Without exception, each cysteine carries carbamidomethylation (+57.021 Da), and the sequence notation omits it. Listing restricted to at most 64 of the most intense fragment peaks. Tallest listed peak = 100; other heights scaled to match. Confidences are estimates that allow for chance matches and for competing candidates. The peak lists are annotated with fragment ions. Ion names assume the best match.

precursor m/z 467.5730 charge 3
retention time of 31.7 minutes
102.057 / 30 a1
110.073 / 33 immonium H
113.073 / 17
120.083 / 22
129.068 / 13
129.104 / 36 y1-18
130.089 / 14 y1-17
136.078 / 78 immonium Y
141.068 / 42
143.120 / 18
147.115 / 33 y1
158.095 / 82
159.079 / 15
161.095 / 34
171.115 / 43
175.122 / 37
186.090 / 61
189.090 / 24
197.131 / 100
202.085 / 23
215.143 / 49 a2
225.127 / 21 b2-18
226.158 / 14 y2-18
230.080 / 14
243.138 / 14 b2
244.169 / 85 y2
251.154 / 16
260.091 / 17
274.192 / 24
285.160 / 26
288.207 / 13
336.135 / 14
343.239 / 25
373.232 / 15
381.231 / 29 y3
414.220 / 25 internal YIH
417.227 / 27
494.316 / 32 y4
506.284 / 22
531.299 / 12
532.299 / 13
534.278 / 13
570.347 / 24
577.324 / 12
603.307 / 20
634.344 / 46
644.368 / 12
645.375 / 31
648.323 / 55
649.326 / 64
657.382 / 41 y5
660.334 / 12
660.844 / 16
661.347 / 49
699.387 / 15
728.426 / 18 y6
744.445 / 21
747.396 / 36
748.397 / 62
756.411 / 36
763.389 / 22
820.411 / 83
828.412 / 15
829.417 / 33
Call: ELSNDNAYIHPK, probability 99%
Modifications: none | Chemical formula: C61H93N17O21 | Intensity explained: 28% | Backbone bonds with an ion: 7 of 11 | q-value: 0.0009 | Precursor neutral mass: 1399.697 Da

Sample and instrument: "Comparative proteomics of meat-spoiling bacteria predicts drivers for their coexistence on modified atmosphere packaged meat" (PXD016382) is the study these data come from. Conditions of this sample: material: bacterial cells; medium: meat simulation medium; time: exponential growth phase. Enzymatic digestion was performed using trypsin. Measured on Q Exactive HF-X (HCD).